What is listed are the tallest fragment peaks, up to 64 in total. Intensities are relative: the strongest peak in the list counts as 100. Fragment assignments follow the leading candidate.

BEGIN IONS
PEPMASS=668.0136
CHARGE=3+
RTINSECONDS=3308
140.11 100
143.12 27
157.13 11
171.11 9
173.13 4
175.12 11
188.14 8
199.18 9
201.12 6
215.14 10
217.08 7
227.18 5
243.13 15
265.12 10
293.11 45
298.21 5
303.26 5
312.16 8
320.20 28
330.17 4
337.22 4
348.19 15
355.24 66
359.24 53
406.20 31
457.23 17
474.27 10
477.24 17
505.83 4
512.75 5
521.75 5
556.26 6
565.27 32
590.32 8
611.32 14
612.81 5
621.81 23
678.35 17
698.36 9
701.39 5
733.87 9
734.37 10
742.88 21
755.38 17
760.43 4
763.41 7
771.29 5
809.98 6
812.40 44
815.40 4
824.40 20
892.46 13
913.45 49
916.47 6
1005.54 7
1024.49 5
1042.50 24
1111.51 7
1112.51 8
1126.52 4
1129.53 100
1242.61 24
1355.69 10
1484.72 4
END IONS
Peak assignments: a2 = 143.12, b2 = 171.11, int IS-CO = 173.13, y1 = 175.12, int LI-CO = 199.18, int IS = 201.12, int EL-CO = 215.14, int SE = 217.08, int LI = 227.18, int EL = 243.13, int YE-CO = 265.12, int YE = 293.11, int LK(+56.03) = 298.21, int ISE-H2O = 312.16, int K(+56.03)Y-CO = 320.20, int ISE = 330.17, b3-H2O = 337.22, int K(+56.03)Y = 348.19, b3 = 355.24, y2 = 359.24, int YEL = 406.20, y8^2+ = 457.23, y3 = 474.27, int K(+56.03)YE = 477.24, y9-H2O^2+ = 512.75, y9^2+ = 521.75, y10-H2O^2+ = 556.26, y10^2+ = 565.27, int LK(+56.03)YE = 590.32, y11-H2O^2+ = 612.81, y11^2+ = 621.81, y12^2+ = 678.35, y5 = 698.36, y13-H2O^2+ = 733.87, y13-NH3^2+ = 734.37, y13^2+ = 742.88, y6 = 755.38, b6 = 760.43, y7 = 812.40, y14-H2O^2+ = 815.40, y14^2+ = 824.40, y8 = 913.45, y15^2+ = 916.47, y9-H2O = 1024.49, y9 = 1042.50, y10-H2O = 1111.51, y10-H2O iso1 = 1112.51, y10 = 1129.53, y11 = 1242.61, y12 = 1355.69, y13 = 1484.72
Possible identities:
#1 GLK(+56.03)YELISETGGSHDK(+56.03)R (90%)
Mods: propionylation on K3 and propionylation on K16
Chemical formula: C87H140N24O30
Intensity explained: 83%
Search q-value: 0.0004
Measured neutral mass: 2001.019 Da

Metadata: The material is from Homo sapiens. The sample: strain: U2OS; material: cells (histone gel bands from total extract). Peptides were generated by digestion with trypsin. Recorded with HCD fragmentation (instrument: Q Exactive HF).